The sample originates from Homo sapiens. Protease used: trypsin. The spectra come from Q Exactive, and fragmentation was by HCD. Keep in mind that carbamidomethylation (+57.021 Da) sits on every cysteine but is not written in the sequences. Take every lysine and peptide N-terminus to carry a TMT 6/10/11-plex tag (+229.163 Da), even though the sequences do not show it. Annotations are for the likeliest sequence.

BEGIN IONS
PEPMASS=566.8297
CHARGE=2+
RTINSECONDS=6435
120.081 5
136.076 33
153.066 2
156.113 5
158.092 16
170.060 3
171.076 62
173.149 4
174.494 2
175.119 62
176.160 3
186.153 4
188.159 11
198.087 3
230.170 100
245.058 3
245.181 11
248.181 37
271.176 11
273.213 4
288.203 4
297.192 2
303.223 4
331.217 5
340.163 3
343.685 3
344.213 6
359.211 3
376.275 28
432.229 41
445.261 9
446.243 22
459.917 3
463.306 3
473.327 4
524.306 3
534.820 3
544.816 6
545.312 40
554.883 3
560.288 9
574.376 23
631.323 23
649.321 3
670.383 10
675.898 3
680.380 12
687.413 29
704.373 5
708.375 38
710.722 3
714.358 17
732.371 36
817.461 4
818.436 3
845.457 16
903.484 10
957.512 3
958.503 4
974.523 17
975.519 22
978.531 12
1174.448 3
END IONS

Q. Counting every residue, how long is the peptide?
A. Residues: 8.

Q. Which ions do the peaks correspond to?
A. 175.119 y1 +R, 288.203 y2 +L, 687.413 y6, 344.213 y6^2, 331.217 b1 +T, 446.243 b2 +D, 560.288 b3 +N, 631.323 b4 +A, 732.371 b5 +T, 845.457 b6 +L, 158.092 y1-NH3, 271.176 y2-NH3, 670.383 y6-NH3, 714.358 b5-H2O, 303.223 a1, 704.373 a5, 817.461 a6, 230.170 intact tag

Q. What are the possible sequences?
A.
1) TDNATLLR [0.99]

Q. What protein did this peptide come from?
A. WD repeat and FYVE domain-containing protein 3 (WDFY3, Q8IZQ1), residues 2521 to 2528.

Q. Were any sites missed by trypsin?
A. No missed cleavages.

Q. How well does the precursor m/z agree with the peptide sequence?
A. m/z calculated: 566.8298. Resulting error: -0.2 ppm.